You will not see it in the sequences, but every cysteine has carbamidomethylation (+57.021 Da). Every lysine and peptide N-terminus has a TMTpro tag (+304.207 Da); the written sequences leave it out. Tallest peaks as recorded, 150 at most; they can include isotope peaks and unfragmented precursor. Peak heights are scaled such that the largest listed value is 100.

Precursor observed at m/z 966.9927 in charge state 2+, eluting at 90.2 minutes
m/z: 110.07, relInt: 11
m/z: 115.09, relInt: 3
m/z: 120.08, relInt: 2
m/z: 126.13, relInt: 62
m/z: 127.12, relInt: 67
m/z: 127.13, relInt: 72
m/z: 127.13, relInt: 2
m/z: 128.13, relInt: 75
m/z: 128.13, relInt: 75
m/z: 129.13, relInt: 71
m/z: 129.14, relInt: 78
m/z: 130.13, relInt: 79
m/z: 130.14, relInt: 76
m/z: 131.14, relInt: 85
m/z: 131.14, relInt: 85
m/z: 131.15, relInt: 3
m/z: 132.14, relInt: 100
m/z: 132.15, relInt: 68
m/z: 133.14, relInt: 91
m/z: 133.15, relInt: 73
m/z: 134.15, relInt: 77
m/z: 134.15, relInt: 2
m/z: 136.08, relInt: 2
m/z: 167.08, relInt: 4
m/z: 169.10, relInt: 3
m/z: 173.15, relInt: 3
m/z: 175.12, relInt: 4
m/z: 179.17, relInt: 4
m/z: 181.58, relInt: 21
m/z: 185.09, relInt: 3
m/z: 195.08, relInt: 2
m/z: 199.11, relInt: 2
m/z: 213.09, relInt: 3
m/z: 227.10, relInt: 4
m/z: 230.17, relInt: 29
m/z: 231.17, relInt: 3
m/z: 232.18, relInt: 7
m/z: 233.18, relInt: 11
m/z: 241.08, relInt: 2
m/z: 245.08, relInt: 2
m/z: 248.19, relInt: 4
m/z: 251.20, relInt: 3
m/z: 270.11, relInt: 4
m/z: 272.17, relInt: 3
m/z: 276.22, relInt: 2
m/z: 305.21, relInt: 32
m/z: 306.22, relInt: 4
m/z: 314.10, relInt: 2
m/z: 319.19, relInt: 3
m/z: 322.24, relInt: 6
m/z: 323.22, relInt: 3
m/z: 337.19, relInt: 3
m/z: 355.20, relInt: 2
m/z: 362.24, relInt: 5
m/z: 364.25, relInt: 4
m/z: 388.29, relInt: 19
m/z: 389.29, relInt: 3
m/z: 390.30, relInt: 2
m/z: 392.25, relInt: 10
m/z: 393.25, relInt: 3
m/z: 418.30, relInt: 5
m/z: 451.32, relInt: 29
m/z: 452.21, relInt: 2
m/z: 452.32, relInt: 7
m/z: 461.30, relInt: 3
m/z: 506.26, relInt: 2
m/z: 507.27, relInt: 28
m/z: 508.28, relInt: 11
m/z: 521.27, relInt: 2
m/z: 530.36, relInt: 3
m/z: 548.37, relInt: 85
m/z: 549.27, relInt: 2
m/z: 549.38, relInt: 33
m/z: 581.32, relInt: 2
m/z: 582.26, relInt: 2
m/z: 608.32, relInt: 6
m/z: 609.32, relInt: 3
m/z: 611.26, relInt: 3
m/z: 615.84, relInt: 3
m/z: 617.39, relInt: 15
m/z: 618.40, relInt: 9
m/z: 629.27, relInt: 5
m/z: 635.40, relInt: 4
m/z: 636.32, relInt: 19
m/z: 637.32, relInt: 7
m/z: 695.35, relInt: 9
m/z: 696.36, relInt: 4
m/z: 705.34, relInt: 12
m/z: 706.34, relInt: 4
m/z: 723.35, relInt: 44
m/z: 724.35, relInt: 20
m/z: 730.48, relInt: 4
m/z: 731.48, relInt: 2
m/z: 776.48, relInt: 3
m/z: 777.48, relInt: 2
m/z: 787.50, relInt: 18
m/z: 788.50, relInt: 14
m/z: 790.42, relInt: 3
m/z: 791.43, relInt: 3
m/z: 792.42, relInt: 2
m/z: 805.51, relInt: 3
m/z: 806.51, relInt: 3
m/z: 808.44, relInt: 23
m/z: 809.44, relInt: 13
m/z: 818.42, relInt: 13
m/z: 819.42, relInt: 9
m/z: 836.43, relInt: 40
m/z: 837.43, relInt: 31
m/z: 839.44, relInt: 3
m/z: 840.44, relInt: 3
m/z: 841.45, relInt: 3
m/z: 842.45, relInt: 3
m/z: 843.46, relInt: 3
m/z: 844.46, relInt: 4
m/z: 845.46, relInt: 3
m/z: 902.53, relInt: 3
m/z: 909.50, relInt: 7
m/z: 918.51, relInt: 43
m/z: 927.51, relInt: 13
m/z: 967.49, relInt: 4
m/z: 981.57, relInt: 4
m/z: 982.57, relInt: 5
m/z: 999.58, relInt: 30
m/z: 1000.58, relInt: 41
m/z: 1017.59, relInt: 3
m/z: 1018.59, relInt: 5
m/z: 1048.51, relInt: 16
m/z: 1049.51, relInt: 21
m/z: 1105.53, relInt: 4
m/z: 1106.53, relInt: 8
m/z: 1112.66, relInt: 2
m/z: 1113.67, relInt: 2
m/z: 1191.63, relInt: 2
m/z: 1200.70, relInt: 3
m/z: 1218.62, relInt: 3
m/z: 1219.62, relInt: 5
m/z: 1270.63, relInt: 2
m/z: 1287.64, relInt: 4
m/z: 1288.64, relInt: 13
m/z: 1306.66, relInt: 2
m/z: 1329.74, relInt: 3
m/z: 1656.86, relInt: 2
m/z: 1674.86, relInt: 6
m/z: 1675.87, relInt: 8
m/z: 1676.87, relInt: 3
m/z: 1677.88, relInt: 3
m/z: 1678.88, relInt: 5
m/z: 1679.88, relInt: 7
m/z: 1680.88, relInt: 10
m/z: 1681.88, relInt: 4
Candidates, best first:
1. SDESLPDGLS(ph)PK: 99%
PTMs: phosphorylation on S10 | Mass error: -1.5 ppm | Cleavages seen: 10 of 11 | Protein match: RING finger protein 214 (Rnf214, Q8BFU3) | Residues: 27-38 | Measured neutral mass: 1931.971 Da | Order not fixed by the main ion series: P6-D7
Ion assignments:
m/z 451.32: y1
m/z 548.37: y2
m/z 392.25: b1
m/z 507.27: b2
m/z 636.32: b3
m/z 723.35: b4
m/z 836.43: b5
m/z 1048.51: b7
m/z 1105.53: b8
m/z 1218.62: b9
m/z 530.36: y2-H2O
m/z 617.39: y3-H3PO4
m/z 730.48: y4-H3PO4
m/z 787.50: y5-H3PO4
m/z 902.53: y6-H3PO4
m/z 999.58: y7-H3PO4
m/z 1112.66: y8-H3PO4
m/z 705.34: b4-H2O
m/z 818.42: b5-H2O
m/z 1287.64: b10-H3PO4
m/z 364.25: a1
m/z 608.32: a3
m/z 695.35: a4
m/z 808.44: a5
m/z 185.09: PD-CO internal
m/z 213.09: PD internal
m/z 245.08: DE internal
m/z 270.11: PDG internal
m/z 305.21: intact tag
m/z 126.13: reporter
m/z 127.12: reporter
m/z 127.13: reporter
m/z 127.13: reporter
m/z 128.13: reporter
m/z 128.13: reporter
m/z 129.13: reporter
m/z 129.14: reporter
m/z 130.13: reporter
m/z 130.14: reporter
m/z 131.14: reporter
m/z 131.14: reporter
m/z 131.15: reporter
m/z 132.14: reporter
m/z 132.15: reporter
m/z 133.14: reporter
m/z 133.15: reporter
m/z 134.15: reporter
m/z 134.15: reporter
m/z 306.22: intact tag isotope
m/z 393.25: b1 isotope
m/z 452.32: y1 isotope
m/z 508.28: b2 isotope
m/z 549.38: y2 isotope
m/z 609.32: a3 isotope
m/z 618.40: y3-H3PO4 isotope
m/z 637.32: b3 isotope
m/z 696.36: a4 isotope
m/z 706.34: b4-H2O isotope
m/z 724.35: b4 isotope
m/z 731.48: y4-H3PO4 isotope
m/z 788.50: y5-H3PO4 isotope
m/z 809.44: a5 isotope
m/z 819.42: b5-H2O isotope
m/z 837.43: b5 isotope
m/z 1113.67: y8-H3PO4 isotope

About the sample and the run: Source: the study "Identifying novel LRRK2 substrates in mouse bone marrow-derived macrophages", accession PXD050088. Organism of origin: Mus musculus. Conditions of this sample: material: bone marrow-derived macrophages. Digestion of the proteins employed trypsin. Spectra were recorded on Orbitrap Eclipse using HCD fragmentation.